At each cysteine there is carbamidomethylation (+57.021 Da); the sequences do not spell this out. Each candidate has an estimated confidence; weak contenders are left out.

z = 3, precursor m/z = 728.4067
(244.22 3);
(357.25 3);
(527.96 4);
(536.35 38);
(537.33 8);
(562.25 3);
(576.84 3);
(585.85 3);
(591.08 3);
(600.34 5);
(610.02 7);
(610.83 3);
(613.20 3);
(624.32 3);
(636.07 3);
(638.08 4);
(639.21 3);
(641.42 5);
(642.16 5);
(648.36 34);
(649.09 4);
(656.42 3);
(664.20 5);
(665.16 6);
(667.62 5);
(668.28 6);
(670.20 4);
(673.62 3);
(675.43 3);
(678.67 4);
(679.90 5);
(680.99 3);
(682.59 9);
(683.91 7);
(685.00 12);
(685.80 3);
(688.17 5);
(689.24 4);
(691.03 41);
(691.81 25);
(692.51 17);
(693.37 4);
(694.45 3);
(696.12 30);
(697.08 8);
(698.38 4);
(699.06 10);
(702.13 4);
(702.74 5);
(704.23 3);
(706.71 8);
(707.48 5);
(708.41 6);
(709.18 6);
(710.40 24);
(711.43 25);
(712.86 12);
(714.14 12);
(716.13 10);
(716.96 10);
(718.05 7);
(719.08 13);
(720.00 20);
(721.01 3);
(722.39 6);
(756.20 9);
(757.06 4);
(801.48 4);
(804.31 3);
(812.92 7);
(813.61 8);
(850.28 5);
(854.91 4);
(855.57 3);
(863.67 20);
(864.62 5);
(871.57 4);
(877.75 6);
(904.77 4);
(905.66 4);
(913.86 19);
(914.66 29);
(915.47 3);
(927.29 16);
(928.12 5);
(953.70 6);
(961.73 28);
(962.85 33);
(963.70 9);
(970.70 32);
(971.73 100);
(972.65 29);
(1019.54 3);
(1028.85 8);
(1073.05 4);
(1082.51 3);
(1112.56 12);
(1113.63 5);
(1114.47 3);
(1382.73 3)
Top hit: IKDTTNKPVDTSRPTVVSPK (firm, 99%)
Modified residues: none; Chemical formula: C94H163N27O32; Calculated mass: 2182.1957 Da; Bond coverage: 10 of 19; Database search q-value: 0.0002; Residues the ladder does not order: P8-D10, T11-V17, P19-K20
Peak annotations:
* 971.73 = y18(2+)
* 691.03 = y19(3+)
* 536.35 = y10(2+)
* 648.36 = y18(3+)
* 970.70 = y9 or b18(2+)
* 961.73 = b18-H2O(2+)
* 710.40 = y7-NH3
* 863.67 = y16(2+)
* 720.00 = b13-H2O(2+)
* 913.86 = y17(2+)
* 927.29 = b17(2+)
* 1112.56 = b10
* 756.20 = y14(2+)
* 812.92 = y15(2+)
* 1113.63 = b10 isotope
* 801.48 = b7
* 1382.73 = y13
* 357.25 = b3
* 244.22 = y2

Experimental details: The sample comes from Staphylococcus aureus. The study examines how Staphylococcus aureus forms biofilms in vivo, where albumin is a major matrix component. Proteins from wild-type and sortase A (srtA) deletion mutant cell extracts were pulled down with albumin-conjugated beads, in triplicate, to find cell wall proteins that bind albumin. Conditions of this sample: genotype: srtA deletion; treatment: albumin bait; extract: albumin pull-down. Enzyme: trypsin. Which instrument and fragmentation? LTQ Orbitrap Elite and CID. Expect fragment mass errors of up to 0.5 m/z.